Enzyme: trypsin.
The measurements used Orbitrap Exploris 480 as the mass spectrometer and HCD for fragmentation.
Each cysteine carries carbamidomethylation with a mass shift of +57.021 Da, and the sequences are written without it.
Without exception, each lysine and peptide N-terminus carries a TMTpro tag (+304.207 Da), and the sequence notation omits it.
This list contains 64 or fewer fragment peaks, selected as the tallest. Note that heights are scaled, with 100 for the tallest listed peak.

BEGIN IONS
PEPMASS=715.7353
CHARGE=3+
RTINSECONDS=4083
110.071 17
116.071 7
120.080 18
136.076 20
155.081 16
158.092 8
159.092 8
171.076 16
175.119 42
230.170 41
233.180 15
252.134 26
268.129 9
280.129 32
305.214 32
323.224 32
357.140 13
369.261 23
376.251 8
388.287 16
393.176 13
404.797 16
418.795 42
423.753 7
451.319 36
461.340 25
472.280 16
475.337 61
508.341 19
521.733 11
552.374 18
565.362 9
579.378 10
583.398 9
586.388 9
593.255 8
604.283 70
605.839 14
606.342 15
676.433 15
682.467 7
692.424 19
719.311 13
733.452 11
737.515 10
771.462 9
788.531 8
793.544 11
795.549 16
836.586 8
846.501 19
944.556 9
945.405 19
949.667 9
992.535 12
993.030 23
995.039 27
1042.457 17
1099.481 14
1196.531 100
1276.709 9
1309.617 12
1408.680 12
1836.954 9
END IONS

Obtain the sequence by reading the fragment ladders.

With a charge of 3+, the precursor at m/z 715.7353 amounts to 2144.184 Da as a neutral molecule.

y ladder, read from the C-terminal end, beginning with water plus a proton (19.018):
y1 175.119: +156.101 = R
y(n) 604.283: +429.164 = a stretch of undetermined residues
y(n) 719.311: +115.028 = D
y(n) 945.405: +226.094 = a gap (could be E + P, in either order)
y(n) 1042.457: +97.052 = P
y(n) 1099.481: +57.024 = G
y(n) 1196.531: +97.050 = P
y(n) 1309.617: +113.086 = L/I
y(n) 1408.680: +99.063 = V
From the last y ion to the whole peptide (MH+): 736.51 = K(+304.21) with the terminal +304.21

b series, read from the N-terminus, starting from a proton (1.007):
b1 737.515: +736.508 = K(+304.21) with the terminal +304.21
b2 836.586: +99.071 = V
b3 949.667: +113.081 = L/I

From these steps alone: KVLPGP(226.094 Da)D(429.164 Da)R. Mass does not tell L from I, so L stands for either.

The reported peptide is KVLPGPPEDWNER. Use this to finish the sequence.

226.094 = PE (calculated 226.095)
429.164 = WNE (calculated 429.165)
Whole peptide: calculated 2144.188 Da, measured 2144.184.

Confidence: 99%
Matched peaks: 155.081: int(PG); 158.092: y1-17; 159.092: immonium W; 175.119: y1; 252.134: int(PGP); 305.214: cleaved tag; 369.261: b1^2; 418.795: b2^2; 475.337: b3^2; 521.733: y8^2; 552.374: b5^2; 593.255: int(PGPPED); 604.283: y4; 719.311: y5; 737.515: b1; 771.462: b9^2; 836.586: b2; 945.405: y7; 949.667: b3; 1042.457: y8; 1099.481: y9; 1196.531: y10; 1309.617: y11; 1408.680: y12